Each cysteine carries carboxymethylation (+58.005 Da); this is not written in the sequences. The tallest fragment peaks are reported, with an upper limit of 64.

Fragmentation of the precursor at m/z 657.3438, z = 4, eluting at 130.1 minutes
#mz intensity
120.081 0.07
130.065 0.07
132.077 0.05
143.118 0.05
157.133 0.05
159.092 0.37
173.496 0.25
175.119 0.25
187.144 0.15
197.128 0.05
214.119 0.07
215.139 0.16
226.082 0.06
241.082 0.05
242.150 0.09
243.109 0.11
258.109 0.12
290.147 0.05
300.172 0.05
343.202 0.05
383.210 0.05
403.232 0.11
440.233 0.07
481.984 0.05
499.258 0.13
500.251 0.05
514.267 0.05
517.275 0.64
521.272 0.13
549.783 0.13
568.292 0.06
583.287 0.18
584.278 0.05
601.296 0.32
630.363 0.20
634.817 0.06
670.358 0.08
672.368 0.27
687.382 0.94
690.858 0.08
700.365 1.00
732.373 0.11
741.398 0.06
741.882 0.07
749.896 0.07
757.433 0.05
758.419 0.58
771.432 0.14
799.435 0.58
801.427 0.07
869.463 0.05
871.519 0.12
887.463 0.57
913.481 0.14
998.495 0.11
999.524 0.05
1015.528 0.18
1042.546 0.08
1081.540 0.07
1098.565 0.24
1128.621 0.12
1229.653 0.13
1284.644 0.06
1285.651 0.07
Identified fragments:
* 120.081 = b2-NH3^2
* 159.092 = Imm-W
* 175.119 = y1
* 187.144 = internal IT-CO
* 197.128 = internal IT-H2O
* 214.119 = internal VN
* 215.139 = internal IT
* 242.150 = internal LQ
* 243.109 = internal NQ
* 258.109 = internal QE
* 290.147 = y2
* 300.172 = internal WI
* 343.202 = internal TLQ
* 403.232 = y3
* 500.251 = y4-NH3
* 514.267 = b4
* 517.275 = y4
* 521.272 = b9^2
* 549.783 = b10^2
* 583.287 = b5-H2O
* 601.296 = b5
* 630.363 = y5
* 670.358 = y6-NH3
* 672.368 = a6
* 687.382 = y6
* 690.858 = b12-NH3^2
* 700.365 = b6
* 741.398 = y7-NH3
* 749.896 = b13^2
* 758.419 = y7
* 799.435 = b7
* 869.463 = y8-H2O
* 887.463 = y8
* 913.481 = b8
* 998.495 = y9-NH3
* 1015.528 = y9
* 1081.540 = b10-NH3
* 1098.565 = b10
* 1229.653 = y11
* 1284.644 = b11
* 1285.651 = b11 isotope
Sequence: RVEESVVNQGWITLQEAGINLDR
Estimated confidence: 99%
Modified residues: none | Explained intensity: 82% | Bond coverage: 19 of 22 | From protein: Bifunctional ligase/repressor BirA (birA, P06709) | Residues: 213-235 | Observed mass: 2625.346 Da | Order taken from the database: R1-E4

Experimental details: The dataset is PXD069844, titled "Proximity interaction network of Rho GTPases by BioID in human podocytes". The sample was prepared from Homo sapiens. Sample conditions: material: immortalized podocytes, streptavidin pulldown. Peptides were generated by digestion with trypsin. The measurements were made on Orbitrap Fusion.